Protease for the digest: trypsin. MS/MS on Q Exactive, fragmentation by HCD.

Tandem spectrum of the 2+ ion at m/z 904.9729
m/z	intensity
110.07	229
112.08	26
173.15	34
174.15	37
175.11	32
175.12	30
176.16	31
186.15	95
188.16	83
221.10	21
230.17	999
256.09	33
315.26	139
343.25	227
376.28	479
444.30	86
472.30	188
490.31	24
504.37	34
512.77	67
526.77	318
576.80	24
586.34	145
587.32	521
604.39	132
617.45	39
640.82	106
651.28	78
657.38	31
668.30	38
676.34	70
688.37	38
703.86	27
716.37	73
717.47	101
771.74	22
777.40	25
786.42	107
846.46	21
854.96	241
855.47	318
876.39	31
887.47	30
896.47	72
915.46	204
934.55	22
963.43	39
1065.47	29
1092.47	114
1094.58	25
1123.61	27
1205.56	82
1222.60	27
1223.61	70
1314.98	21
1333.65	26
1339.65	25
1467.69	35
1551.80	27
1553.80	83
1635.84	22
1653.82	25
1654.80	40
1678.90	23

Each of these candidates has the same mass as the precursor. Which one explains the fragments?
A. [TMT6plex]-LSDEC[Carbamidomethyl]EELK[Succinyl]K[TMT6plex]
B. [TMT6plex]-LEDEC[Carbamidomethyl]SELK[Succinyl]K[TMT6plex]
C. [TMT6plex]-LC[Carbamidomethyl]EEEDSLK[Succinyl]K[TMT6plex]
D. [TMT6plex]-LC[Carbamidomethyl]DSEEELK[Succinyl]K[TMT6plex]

The answer is B.

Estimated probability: 0.90
Peak identities: 230.17 [tag ion] | 587.32 [b3] | 376.28 [y1] | 343.25 [b1] | 472.30 [b2] | 315.26 [a1] | 604.39 [y2] | 1092.47 [b7] | 717.47 [y3] | 444.30 [a2] | 1205.56 [b8] | 716.37 [b4] | 896.47 [p-NH3 2+] | 963.43 [b6] | 688.37 [a4] | 876.39 [b5]